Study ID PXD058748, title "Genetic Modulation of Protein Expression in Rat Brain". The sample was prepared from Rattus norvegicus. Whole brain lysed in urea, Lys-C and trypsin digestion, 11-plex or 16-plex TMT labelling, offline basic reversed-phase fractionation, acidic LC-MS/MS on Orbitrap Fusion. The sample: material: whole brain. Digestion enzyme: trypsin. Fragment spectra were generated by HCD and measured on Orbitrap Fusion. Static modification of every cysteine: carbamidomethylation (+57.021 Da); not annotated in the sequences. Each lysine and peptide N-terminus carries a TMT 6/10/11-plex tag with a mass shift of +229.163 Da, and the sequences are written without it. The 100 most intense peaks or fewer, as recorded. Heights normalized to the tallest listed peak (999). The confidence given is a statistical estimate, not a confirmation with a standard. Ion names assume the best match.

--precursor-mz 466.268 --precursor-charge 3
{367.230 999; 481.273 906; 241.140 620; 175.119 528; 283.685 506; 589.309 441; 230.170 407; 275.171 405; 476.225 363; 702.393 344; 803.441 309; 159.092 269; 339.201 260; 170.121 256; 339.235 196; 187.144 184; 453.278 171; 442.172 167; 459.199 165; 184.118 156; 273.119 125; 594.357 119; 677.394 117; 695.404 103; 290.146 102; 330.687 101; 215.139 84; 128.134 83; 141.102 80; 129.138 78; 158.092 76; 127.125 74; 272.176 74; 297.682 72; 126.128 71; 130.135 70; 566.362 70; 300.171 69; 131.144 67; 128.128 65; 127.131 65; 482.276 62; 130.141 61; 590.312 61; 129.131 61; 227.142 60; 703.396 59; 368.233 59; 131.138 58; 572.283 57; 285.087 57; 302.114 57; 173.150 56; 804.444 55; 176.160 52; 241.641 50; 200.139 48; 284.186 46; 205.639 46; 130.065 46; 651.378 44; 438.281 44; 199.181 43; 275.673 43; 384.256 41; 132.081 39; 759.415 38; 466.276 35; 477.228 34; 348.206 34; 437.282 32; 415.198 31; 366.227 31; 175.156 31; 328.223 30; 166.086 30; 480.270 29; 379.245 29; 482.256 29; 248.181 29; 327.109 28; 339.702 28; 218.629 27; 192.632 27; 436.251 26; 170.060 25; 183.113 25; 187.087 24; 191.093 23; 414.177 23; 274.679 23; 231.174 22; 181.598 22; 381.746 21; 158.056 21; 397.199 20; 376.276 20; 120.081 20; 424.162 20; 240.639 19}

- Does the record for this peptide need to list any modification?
  No, nothing to report.

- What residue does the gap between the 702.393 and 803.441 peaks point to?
  Subtraction gives 101.048, which matches the residue mass of threonine (T) (101.048).

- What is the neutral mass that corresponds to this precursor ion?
  By the relation M = (m/z − 1.00728) × 3, M is 1395.782 Da.

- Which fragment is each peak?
  y1+ +R = 175.119; y2+ +D = 290.146; y3+ +W = 476.225; y4+ +L = 589.309; y5+ +L = 702.393; y6+ +T = 803.441; b1+ +H = 367.230; b1++ = 184.118; b2+ +N = 481.273; b2++ = 241.140; b3+ +I = 594.357; b3++ = 297.682; b4+ +T = 695.404; b4++ = 348.206; y1-NH3+ = 158.092; y2-NH3+ = 273.119; y3-NH3+ = 459.199; y4-NH3+ = 572.283; b4-H2O+ = 677.394; b4-H2O++ = 339.201; a1+ = 339.235; a2+ = 453.278; a3+ = 566.362; internal IT-CO = 187.144; internal IT = 215.139; internal LW-CO = 272.176; internal LW = 300.171; internal WD = 302.114; internal ITL = 328.223; internal LWD = 415.198; W immonium = 159.092; cleaved tag = 230.170; tag reporter = 126.128; tag reporter = 127.125; tag reporter = 127.131; tag reporter = 128.128; tag reporter = 128.134; tag reporter = 129.131; tag reporter = 129.138; tag reporter = 130.135; tag reporter = 130.141; tag reporter = 131.138; tag reporter = 131.144; cleaved tag isotope = 231.174; b2++ isotope = 241.641; b4-H2O++ isotope = 339.702; b1+ isotope = 368.233; y3+ isotope = 477.228; b2+ isotope = 482.276; y4+ isotope = 590.312; y5+ isotope = 703.396; y6+ isotope = 804.444

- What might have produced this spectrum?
  - HNITLLWDR 0.99

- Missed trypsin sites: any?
  None were missed.

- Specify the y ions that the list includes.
  y1, y2, y3, y4, y5 and y6.

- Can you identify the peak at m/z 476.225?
  That peak, m/z 476.225, is y3+: the last 3 residues (WDR), charge 1+.

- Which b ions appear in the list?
  b1, b2, b3 and b4.